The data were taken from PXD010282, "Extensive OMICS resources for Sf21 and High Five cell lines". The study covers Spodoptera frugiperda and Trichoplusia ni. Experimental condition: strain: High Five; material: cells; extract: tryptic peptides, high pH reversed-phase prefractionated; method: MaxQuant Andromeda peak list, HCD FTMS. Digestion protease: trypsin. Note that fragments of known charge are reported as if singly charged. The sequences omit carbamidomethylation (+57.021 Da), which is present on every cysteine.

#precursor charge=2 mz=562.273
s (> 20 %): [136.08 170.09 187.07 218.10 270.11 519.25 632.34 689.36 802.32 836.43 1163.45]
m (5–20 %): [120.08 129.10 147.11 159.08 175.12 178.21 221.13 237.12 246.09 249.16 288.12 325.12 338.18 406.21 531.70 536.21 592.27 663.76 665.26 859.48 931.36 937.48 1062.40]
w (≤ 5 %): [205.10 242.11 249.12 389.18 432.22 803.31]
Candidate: DATFGLSAGER
Posterior probability: 99%
PTMs: none
Calculated monoisotopic mass: 1122.5306 Da
Backbone bonds with an ion: 7 of 10
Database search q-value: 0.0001
Measured neutral mass: 1122.531 Da
Interpreted peaks: 689.36 (y7) | 836.43 (y8) | 519.25 (y5) | 187.07 (b2) | 632.34 (y6) | 270.11 (b3-H2O) | 288.12 (b3) | 221.13 (int. TF-CO) | 159.08 (a2) | 937.48 (y9) | 175.12 (y1) | 120.08 (Imm-F) | 432.22 (y4) | 249.12 (int. TF)